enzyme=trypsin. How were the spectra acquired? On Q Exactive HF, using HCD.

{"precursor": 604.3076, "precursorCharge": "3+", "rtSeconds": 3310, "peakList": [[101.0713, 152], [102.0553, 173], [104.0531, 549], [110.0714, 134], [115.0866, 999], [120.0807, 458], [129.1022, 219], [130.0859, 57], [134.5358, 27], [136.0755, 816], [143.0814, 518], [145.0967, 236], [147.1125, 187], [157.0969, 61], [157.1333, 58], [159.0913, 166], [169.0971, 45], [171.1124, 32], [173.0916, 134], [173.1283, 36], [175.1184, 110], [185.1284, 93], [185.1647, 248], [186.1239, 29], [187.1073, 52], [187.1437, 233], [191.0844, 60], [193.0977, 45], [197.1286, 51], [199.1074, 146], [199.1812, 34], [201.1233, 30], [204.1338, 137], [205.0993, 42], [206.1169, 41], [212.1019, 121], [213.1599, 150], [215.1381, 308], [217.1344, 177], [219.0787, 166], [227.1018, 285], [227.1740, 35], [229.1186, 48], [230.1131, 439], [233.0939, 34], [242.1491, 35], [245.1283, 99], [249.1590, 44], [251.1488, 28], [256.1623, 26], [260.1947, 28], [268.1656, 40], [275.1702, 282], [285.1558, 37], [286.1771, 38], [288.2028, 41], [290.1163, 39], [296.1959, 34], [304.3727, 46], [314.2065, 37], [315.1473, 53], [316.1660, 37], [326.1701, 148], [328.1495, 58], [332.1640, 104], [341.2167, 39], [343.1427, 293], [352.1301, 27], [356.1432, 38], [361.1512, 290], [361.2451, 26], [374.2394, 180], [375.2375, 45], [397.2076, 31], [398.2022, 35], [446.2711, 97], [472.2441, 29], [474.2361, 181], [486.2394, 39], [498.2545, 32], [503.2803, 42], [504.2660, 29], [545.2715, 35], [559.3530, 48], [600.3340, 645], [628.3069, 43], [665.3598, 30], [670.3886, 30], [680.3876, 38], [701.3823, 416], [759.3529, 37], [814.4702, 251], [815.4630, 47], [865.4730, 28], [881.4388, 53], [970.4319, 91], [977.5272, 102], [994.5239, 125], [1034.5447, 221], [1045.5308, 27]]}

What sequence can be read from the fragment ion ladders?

For the precursor at m/z 604.3076 in charge state 3+, the neutral mass is 1809.901 Da.

y-ion ladder, read starting at the C-terminus, from H2O plus a proton (19.018):
y1 147.1125: +128.0947 = K
y2 204.1338: +57.0213 = G
y3 275.1702: +71.0364 = A
y4 374.2394: +99.0692 = V
y5 503.2803: +129.0409 = E
y6 600.3340: +97.0537 = P
y7 701.3823: +101.0483 = T
y8 814.4702: +113.0879 = L/I
y9 977.5272: +163.0570 = Y
y10 1034.5447: +57.0175 = G
Taking the last y ion from MH+ leaves 776.36 = unidentified residues

b series read N-terminus first; origin at a proton (1.007):
b ion 143.0814: +142.0741 = tentatively A + A
b ion 230.1131: +87.0317 = S
b ion 361.1512: +131.0381 = M
b ion 474.2361: +113.0849 = L/I
b ion 545.2715: +71.0354 = A

The complement of y 1034.5447 lies 232.10 from b 545.2715: possibly M + T

Sequence with mass gaps: [gap 142.0741]SMLA[gap 232.10]GYLTPEVAGK. L is written for L/I.

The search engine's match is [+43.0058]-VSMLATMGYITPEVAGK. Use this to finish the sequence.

142.0741 = [+43.0058]-V (calculated 142.074)
232.10 = TM (calculated 232.088)
The peptide's calculated mass is 1809.900 Da.

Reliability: fairly high
Marked peaks: 147.1125 (y1), 204.1338 (y2), 275.1702 (y3), 374.2394 (y4), 503.2803 (y5), 600.3340 (y6), 701.3823 (y7), 814.4702 (y8), 977.5272 (y9), 1034.5447 (y10), 143.0814 (b1), 230.1131 (b2), 361.1512 (b3), 474.2361 (b4), 545.2715 (b5), 129.1022 (y1-18), 130.0859 (y1-17), 186.1239 (y2-18), 187.1073 (y2-17), 212.1019 (b2-18), 343.1427 (b3-18), 628.3069 (b6-18), 759.3529 (b7-18), 115.0866 (a1), 145.0967 (AT-28 internal), 157.1333 (LA-28 internal), 171.1124 (VA internal), 173.0916 (AT internal), 185.1284 (LA internal), 187.1437 (IT-28 internal), 191.0844 (SM-28 internal), 197.1286 (IT-18 internal), 199.1074 (TP internal), 201.1233 (EV-28 internal), 205.0993 (TM-28 internal), 215.1381 (IT internal), 219.0787 (SM internal), 227.1018 (PE internal), 229.1186 (EV internal), 233.0939 (TM internal), 268.1656 (LAT-18 internal), 286.1771 (LAT internal), 290.1163 (TMG internal), 316.1660 (MLA internal), 326.1701 (PEV internal), 328.1495 (TPE internal), 332.1640 (SML internal), 352.1301 (MGY internal), 397.2076 (PEVA internal), 102.0553 (E immonium), 104.0531 (M immonium), 136.0755 (Y immonium)